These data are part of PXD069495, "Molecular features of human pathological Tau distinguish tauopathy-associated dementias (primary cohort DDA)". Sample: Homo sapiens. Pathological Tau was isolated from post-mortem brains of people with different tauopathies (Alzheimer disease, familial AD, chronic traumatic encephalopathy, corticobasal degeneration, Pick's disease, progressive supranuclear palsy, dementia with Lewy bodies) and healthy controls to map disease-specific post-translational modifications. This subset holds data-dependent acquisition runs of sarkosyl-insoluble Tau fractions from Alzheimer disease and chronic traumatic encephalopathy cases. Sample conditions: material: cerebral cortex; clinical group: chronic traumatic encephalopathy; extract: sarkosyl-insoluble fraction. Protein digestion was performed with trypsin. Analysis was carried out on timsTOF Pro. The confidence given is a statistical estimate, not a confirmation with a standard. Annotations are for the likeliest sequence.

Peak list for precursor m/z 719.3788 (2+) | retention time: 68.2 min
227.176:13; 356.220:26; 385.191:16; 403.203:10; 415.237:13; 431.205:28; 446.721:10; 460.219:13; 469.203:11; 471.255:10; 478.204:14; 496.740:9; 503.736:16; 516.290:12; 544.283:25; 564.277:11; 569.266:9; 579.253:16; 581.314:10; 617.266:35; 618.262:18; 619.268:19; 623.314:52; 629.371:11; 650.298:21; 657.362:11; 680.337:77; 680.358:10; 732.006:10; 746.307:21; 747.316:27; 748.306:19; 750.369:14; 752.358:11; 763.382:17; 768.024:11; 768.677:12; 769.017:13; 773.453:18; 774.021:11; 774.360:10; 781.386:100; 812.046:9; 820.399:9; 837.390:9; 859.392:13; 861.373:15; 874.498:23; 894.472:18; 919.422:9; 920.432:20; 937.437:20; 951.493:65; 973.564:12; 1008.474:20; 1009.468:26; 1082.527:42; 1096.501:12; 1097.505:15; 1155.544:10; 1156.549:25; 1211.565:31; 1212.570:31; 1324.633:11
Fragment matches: 623.31: y6+ | 680.34: y7+ +G | 781.39: y8+ +T | 894.47: y9+ +I | 951.49: y10+ +G | 1082.53: y11+ +M | 1211.57: y12+ +E | 227.18: b2+ +IL | 356.22: b3+ +E | 544.28: b5+ +MG | 657.36: b6+ +I | 763.38: y8-H2O+ | 516.29: a5+ | 629.37: a6+ | 403.20: MGIT internal | 1212.57: y12+ 13C
Sequence: ILEMGITGPEGHAL (high)
Mods: none
Calculated monoisotopic mass: 1436.7334 Da
Bonds covered: 7 of 13
Protein: Dihydropyrimidinase-related protein 1 (CRMP1, Q14194)
Peptide ends: one end was not made by the enzyme